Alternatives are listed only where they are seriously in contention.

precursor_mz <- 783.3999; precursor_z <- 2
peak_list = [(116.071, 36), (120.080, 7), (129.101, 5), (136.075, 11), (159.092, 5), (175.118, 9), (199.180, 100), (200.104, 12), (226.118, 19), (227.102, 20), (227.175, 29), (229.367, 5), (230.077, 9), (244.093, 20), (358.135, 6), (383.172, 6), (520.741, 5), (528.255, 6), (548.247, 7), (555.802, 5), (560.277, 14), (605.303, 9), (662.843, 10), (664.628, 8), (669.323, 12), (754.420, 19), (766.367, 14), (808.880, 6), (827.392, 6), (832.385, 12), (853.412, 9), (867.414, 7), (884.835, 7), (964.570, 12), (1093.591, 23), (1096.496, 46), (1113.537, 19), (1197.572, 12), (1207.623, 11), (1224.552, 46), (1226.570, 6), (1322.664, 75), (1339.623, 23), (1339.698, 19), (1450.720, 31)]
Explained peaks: 116.07 is y1 +P; 1339.62 is y12; 227.18 is b2 +LL; 754.42 is b7; 964.57 is b9 +PL; 1093.59 is b10 +E; 1207.62 is b11 +N; 1322.66 is b12 +D; 1450.72 is b13 +Q; 226.12 is y2-H2O; 227.10 is y2-NH3; 199.18 is a2; 230.08 is internal-ND; 244.09 is internal-EN; 358.14 is internal-NDQ
Likeliest peptide: LLGGEQRPLENDQP
Certainty: 0.99
Mods: none
Theoretical neutral mass: 1564.7845 Da
Precursor error: +0.5 ppm
Intensity explained: 55%
Bonds covered: 7 of 13
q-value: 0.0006
Observed mass: 1564.785 Da

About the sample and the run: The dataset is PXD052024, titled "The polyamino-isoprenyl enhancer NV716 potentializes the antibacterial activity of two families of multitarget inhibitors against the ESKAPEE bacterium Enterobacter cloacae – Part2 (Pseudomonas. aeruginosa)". The sample was obtained from Pseudomonas aeruginosa BWHPSA046. Lysate (1 mg/mL) incubated with CyC32yne 200 µM or DMSO overnight; click reaction with desthiobiotin-PEG3-azide; acetone precipitation; streptavidin enrichment; in-gel trypsin digestion; nanoLC-MS/MS on Q Exactive Plus (HCD). Conditions of this sample: strain: PAO1; material: total cell lysate; extract: streptavidin enrichment of desthiobiotin-clicked proteins. The proteins underwent trypsin digestion. Which instrument? Q Exactive Plus. Multiply charged fragments may be listed at their singly charged m/z, since the data were charge-deconvoluted.